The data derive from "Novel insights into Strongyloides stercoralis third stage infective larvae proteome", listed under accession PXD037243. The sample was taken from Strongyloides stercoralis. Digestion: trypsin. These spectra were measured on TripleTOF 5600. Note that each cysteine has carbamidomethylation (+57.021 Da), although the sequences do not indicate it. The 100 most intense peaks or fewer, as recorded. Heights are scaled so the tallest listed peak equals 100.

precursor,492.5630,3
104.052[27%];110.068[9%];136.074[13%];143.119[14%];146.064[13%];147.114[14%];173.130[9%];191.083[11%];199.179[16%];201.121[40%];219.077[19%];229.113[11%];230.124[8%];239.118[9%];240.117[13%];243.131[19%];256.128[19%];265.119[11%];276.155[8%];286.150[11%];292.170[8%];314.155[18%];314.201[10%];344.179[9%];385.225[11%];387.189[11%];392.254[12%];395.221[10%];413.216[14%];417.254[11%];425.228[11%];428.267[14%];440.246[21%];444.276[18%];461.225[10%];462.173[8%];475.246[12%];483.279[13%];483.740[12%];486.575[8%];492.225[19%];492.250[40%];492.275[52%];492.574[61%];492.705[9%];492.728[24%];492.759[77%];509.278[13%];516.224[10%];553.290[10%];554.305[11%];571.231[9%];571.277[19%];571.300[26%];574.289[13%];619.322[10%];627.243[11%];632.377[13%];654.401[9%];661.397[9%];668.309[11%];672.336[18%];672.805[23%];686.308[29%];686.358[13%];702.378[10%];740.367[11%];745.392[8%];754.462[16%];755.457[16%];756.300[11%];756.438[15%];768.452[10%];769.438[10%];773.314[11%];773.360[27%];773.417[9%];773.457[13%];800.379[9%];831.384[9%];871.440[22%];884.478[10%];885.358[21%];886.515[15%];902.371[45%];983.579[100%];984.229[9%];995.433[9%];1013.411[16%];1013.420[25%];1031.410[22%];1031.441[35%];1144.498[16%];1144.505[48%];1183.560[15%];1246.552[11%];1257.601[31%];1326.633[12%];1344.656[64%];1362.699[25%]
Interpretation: MSIIEESDGTHEK (99%)
Modified residues: none
Monoisotopic mass: 1474.6610 Da
Intensity explained: 26%
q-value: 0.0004
Measured neutral mass: 1474.667 Da
Fragment assignments:
147.114	y1
276.155	y2
413.216	y3
571.277	y5
286.150	y5++
686.308	y6
902.371	y8
1031.441	y9
516.224	y9++
1144.505	y10
1257.601	y11
672.805	y12++
219.077	b2
574.289	b5
668.309	y6-H2O
756.300	y7-NH3
885.358	y8-NH3
1013.420	y9-H2O
1326.633	y12-H2O
314.155	b3-H2O
191.083	a2
104.052	Imm-M
110.068	Imm-H